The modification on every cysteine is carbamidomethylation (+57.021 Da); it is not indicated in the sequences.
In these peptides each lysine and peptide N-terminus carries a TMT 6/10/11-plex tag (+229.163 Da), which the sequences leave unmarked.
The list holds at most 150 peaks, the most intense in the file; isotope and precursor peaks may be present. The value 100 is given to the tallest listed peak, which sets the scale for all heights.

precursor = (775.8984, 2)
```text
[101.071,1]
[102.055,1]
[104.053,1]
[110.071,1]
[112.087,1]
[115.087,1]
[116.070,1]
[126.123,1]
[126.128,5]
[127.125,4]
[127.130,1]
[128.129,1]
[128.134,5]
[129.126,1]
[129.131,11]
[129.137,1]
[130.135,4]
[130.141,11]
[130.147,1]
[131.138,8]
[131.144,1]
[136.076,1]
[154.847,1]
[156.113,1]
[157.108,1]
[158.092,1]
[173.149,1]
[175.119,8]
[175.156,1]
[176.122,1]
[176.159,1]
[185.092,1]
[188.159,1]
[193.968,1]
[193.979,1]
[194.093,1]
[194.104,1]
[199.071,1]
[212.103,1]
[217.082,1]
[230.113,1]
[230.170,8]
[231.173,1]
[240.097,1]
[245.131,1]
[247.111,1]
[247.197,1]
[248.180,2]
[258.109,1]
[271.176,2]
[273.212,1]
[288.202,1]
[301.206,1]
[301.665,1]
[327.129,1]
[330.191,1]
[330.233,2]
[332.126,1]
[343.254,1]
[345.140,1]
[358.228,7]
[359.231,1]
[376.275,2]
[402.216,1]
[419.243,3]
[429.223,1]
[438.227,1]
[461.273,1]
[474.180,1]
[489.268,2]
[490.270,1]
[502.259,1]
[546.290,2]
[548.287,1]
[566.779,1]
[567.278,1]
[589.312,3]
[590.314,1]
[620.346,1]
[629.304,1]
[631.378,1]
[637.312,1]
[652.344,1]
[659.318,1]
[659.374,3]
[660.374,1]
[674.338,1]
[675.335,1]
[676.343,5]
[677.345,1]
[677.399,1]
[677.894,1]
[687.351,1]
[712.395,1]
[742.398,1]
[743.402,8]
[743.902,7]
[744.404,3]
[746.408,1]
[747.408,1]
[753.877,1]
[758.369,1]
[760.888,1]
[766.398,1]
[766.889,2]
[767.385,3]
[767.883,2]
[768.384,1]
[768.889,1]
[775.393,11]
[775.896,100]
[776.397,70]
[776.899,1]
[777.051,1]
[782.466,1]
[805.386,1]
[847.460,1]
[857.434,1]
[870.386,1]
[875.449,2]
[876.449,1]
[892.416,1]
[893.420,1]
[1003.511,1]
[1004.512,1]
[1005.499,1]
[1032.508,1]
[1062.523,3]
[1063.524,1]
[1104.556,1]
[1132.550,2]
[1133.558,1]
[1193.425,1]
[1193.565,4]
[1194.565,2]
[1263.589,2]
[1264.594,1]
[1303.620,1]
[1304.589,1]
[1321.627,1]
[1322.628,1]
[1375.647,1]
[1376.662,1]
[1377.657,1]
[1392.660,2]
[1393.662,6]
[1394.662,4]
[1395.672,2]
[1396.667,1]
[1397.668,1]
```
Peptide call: QMGISEQEMLR - firm, 99%
Mods: only the fixed ones | Formula: C61[13C]4H112N17[15N]O21S2 | Calculated monoisotopic mass: 1549.7795 Da | Mass error: +1.7 ppm | Bonds covered: 10 of 10
Labelled peaks: 775.90 parent^2+; 776.40 parent^2+ M+1; 129.13 tag reporter; 130.14 tag reporter; 131.14 tag reporter; 230.17 intact tag; 175.12 y(1); 358.23 b(1); 126.13 tag reporter; 676.34 y(5); 128.13 tag reporter; 127.13 tag reporter; 1193.57 y(10); 130.14 tag reporter; 767.39 parent-NH3^2+; 659.37 b(4); 419.24 y(3); 1062.52 y(9); 330.23 a(1); 1132.55 b(8); 489.27 b(2); 766.89 parent-H2O^2+; 767.88 parent-NH3^2+ M+1; 875.45 b(6); 1194.57 y(10) M+1; 271.18 y(2)-NH3; 546.29 b(3); 1263.59 b(9); 892.42 y(7); 1376.66 b(10); 230.11 internal-EQ-CO; 1133.56 b(8) M+1; 1003.51 b(7); 104.05 imm(M); 158.09 y(1)-NH3; 746.41 b(5); 258.11 internal-EQ; 129.14 tag reporter; 1063.52 y(9) M+1; 776.90 parent^2+ M+2; 345.14 internal-SEQ; 402.22 y(3)-NH3; 631.38 a(4); 677.35 y(5) M+1; 1264.59 b(9) M+1; 461.27 a(2); 1377.66 b(10) M+1; 1005.50 y(8); 660.37 b(4) M+1; 288.20 y(2); 747.41 b(5) M+1; 359.23 b(1) M+1; 112.09 imm(R-NH3); 231.17 intact tag M+1; 893.42 y(7) M+1; 217.08 internal-SE; 131.14 tag reporter; 857.43 b(6)-H2O; 490.27 b(2) M+1; 128.13 tag reporter; 130.15 tag reporter; 101.07 imm(Q); 876.45 b(6) M+1; 127.13 tag reporter; 102.06 imm(E); 1104.56 a(8); 474.18 internal-SEQE; 199.07 internal-SE-H2O; 1004.51 b(7) M+1; 768.38 parent-NH3^2+ M+2; 126.12 tag reporter; 176.12 y(1) M+1; 659.32 y(5)-NH3; 157.11 y(1)-H2O; 548.29 y(4); 245.13 internal-ML; 805.39 y(6); 327.13 internal-SEQ-H2O; 768.89 parent-NH3^2+ M+3; 129.13 tag reporter; 240.10 internal-EQ-H2O

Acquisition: The specimen is from Oceanidesulfovibrio marinus. The sample: run type: fraction series; strain: CS1; material: cells. The proteins underwent trypsin digestion. Instrument and fragmentation method: Q Exactive Plus, HCD.